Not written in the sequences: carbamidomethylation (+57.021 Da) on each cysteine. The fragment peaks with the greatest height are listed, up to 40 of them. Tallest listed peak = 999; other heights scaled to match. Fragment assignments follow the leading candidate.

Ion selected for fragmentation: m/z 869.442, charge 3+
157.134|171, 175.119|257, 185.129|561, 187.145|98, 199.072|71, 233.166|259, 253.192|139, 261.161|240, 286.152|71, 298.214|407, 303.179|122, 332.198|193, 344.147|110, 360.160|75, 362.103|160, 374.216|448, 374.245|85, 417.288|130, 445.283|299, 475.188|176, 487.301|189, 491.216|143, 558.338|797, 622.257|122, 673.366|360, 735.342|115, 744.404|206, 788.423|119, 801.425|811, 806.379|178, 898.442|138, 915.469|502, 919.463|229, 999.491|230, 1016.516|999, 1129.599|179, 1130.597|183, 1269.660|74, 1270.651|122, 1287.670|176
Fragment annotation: 175.119 [y1 +R], 303.179 [y2 +Q], 374.216 [y3 +A], 487.301 [y4 +I], 558.338 [y5 +A], 673.366 [y6 +D], 744.404 [y7 +A], 801.425 [y8 +G], 915.469 [y9 +N], 1016.516 [y10 +T], 1129.599 [y11 +I], 1287.670 [y13 +GT], 185.129 [b2 +IA], 298.214 [b3 +I], 445.283 [b4 +F], 788.423 [b7 +IDD], 919.463 [b8 +M], 286.152 [y2-NH3], 898.442 [y9-NH3], 999.491 [y10-NH3], 1269.660 [y13-H2O], 1270.651 [y13-NH3], 157.134 [a2], 417.288 [a4], 233.166 [int(IF-CO)], 261.161 [int(IF)], 332.198 [int(AIF)], 344.147 [int(IDD)], 360.160 [int(DMI)], 362.103 [int(DDM)], 374.245 [int(IFI)], 475.188 [int(IDDM)], 491.216 [int(FIDD)], 1130.597 [y11 isotope]
Proposed sequence: IAIFIDDMIDTAGTITNGADAIAQR, 0.99
Mods: none
Theoretical neutral mass: 2605.3058 Da
Source protein: Ribose-phosphate pyrophosphokinase (prs, Q8RHM2)
Precursor neutral mass: 2605.304 Da

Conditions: Sample species: Fusobacterium nucleatum subsp. nucleatum ATCC 23726. Experimental condition: strain: ATCC 23726; material: cells; genome: NZ_CP028109.1. The proteins were cleaved with trypsin. MS2 spectra: HCD, acquired on Orbitrap Fusion.